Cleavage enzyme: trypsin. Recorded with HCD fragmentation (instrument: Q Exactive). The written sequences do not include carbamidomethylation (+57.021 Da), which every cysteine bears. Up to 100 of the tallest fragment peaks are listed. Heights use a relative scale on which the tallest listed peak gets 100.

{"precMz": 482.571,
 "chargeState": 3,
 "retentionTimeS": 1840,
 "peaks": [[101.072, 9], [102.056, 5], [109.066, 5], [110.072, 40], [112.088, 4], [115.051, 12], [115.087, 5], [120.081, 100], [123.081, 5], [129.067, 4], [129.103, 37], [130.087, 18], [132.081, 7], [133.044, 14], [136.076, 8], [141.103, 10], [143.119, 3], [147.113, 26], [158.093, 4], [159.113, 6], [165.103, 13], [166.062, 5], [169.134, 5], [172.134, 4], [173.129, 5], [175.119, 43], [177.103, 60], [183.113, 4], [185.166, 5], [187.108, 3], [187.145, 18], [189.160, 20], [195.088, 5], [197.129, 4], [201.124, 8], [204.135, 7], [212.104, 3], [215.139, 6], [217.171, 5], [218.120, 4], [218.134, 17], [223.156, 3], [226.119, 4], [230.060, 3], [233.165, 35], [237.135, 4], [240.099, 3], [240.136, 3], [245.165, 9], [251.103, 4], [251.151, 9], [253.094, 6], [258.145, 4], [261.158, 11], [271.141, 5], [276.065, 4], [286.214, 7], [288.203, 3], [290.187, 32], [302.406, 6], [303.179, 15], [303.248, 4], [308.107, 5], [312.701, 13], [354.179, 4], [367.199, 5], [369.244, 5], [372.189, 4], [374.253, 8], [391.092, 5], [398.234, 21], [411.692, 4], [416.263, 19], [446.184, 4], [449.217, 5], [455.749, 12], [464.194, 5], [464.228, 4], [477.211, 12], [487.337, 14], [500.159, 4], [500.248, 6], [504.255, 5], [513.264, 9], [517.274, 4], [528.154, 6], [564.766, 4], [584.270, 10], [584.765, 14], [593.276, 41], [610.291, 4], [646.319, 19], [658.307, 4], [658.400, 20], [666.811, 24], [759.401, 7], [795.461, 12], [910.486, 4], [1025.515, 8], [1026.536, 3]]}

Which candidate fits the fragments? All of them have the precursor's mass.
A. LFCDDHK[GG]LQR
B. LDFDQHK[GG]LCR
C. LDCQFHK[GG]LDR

Answer: A
Matched b and y ions stand at 13 for A, 2 for B and 2 for C.

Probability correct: 99%
Fragment annotation: 101.072 (Q immonium) | 110.072 (H immonium) | 112.088 (R-17 immonium) | 120.081 (F immonium) | 133.044 (C(cam) immonium) | 158.093 (y1-17) | 175.119 (y1) | 233.165 (a2) | 253.094 (internal DH) | 261.158 (b2) | 276.065 (internal CD) | 303.179 (y2) | 308.107 (internal FC) | 391.092 (internal CDD) | 398.234 (y5^2+) | 416.263 (y3) | 455.749 (y6^2+) | 504.255 (y7-18^2+) | 513.264 (y7^2+) | 528.154 (internal CDDH) | 584.270 (y8-18^2+) | 584.765 (y8-17^2+) | 593.276 (y8^2+) | 658.400 (y4) | 666.811 (y9^2+) | 795.461 (y5) | 910.486 (y6) | 1025.515 (y7)